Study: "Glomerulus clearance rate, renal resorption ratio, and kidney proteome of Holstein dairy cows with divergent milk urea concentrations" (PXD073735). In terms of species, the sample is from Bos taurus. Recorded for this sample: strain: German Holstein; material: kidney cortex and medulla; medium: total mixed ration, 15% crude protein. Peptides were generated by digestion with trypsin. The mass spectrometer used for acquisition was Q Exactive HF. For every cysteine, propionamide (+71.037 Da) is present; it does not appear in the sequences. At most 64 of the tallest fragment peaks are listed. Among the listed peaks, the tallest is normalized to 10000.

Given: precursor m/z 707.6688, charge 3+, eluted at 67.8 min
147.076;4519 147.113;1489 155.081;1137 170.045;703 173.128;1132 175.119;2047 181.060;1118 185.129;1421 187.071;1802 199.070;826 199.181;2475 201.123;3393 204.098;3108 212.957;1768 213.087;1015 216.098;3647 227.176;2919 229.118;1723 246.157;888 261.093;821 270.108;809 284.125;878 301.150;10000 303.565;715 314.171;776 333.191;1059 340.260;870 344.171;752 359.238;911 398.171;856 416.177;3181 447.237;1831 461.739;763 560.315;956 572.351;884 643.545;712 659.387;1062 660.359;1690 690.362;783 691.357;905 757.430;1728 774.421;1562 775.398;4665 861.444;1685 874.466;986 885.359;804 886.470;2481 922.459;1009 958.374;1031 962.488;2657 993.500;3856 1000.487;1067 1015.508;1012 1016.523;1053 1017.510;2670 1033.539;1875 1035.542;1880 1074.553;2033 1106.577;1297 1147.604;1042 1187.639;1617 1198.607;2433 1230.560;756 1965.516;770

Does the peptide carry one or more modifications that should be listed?
No reportable modification.

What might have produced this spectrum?
1) DLNNCQESLATSDVINWK, 0.99

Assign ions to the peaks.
{"147.113": "y_1", "333.191": "y_2", "447.237": "y_3", "560.315": "y_4", "659.387": "y_5", "774.421": "y_6", "861.444": "y_7", "962.488": "y_8", "1033.539": "y_9", "229.118": "b_2", "1015.508": "y_9-H2O", "1016.523": "y_9-NH3", "958.374": "b_8-NH3", "201.123": "a_2"}